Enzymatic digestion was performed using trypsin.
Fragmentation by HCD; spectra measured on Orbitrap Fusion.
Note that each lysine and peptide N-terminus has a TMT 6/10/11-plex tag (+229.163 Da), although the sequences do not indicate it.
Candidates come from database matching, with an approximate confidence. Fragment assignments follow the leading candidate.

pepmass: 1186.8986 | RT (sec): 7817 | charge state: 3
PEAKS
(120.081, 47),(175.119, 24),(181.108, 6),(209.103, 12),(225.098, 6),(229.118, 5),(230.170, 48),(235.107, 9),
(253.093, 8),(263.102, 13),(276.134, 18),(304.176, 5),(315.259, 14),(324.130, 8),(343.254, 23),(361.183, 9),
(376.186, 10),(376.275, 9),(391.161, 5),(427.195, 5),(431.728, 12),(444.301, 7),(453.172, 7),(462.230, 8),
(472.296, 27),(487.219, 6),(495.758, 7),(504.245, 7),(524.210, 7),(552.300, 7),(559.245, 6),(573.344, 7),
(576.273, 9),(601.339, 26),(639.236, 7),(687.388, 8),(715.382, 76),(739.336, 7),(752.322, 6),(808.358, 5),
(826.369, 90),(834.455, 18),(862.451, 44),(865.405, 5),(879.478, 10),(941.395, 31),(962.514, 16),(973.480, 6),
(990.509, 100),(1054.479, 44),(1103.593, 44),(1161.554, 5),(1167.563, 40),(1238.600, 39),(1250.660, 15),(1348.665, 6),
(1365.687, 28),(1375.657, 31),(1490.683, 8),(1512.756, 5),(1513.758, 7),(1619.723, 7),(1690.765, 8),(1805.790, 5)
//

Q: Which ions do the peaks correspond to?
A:
  175.119 y1 +R
  361.183 y3 +GE
  462.230 y4 +T
  576.273 y5 +N
  739.336 y6 +Y
  826.369 y7 +S
  941.395 y8 +D
  1054.479 y9 +L
  1167.563 y10 +I
  1238.600 y11 +A
  1375.657 y12 +H
  1490.683 y13 +D
  1619.723 y14 +E
  1690.765 y15 +A
  1805.790 y16 +D
  343.254 b1 +I
  472.296 b2 +E
  601.339 b3 +E
  715.382 b4 +N
  862.451 b5 +F
  990.509 b6 +Q
  1103.593 b7 +I
  1250.660 b8 +F
  1365.687 b9 +D
  1512.756 b10 +F
  559.245 y5-NH3
  808.358 y7-H2O
  973.480 b6-NH3
  1348.665 b9-NH3
  315.259 a1
  444.301 a2
  573.344 a3
  687.388 a4
  834.455 a5
  962.514 a6
  181.108 int(HA-CO)
  209.103 int(HA)
  225.098 int(DH-CO)
  229.118 int(LD)
  235.107 int(FD-CO)
  253.093 int(DH)
  263.102 int(FD)
  276.134 int(FQ)
  324.130 int(DHA)
  376.186 int(IFD)
  391.161 int(ENF)
  453.172 int(AEDH)
  504.245 int(QIFD)
  120.081 immonium F
  230.170 whole tag
  1513.758 b10 M+1

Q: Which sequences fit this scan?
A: IEENFQIFDFQLDAEDHAILDSYNTGER (firm)

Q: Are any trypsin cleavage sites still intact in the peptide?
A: None.

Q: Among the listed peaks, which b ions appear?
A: b1, b2, b3, b4, b5, b6, b7, b8, b9 and b10.

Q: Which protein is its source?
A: IP10737p (BcDNA:GH10614, Q4V403), residues 273 to 300 (other genes whose proteins hold it: 1).

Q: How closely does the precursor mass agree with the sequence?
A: Theory gives m/z 1186.9003; the error is then -1.4 ppm.